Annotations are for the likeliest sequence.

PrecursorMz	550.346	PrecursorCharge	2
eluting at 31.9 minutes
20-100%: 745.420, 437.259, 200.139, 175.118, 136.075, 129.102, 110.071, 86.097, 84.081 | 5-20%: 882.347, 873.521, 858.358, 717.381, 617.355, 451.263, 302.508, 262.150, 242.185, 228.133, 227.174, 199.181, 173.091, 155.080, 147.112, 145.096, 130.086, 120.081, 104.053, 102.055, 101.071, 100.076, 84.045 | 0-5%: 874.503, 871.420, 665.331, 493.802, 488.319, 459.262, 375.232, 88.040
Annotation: 86.097 imm L/I, 84.081 imm K-NH3, 175.118 y1, 745.420 y6, 437.259 y7 2+, 199.181 a2, 873.521 y7, 617.355 y5, 262.150 y2, 102.055 imm E, 101.071 imm Q, 84.045 imm E-H2O, 227.174 b2, 493.802 y8 2+, 375.232 y3, 488.319 y4
Best candidate: LLKQEILSR - 99%
PTMs: none; Elemental formula: C49H90N14O14; Calculated monoisotopic mass: 1098.6761 Da; Matched intensity: 45%; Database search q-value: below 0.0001; Source protein: AAA+ ATPase domain-containing protein (A0A7M7G7F1); Residues: 713-721; Protein's organism: Nasonia vitripennis; Precursor neutral mass: 1098.677 Da

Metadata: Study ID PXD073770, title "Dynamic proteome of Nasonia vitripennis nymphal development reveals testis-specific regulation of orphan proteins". Material from Nasonia vitripennis was analysed. Enzyme: trypsin. The instrument in this experiment was Q Exactive HF.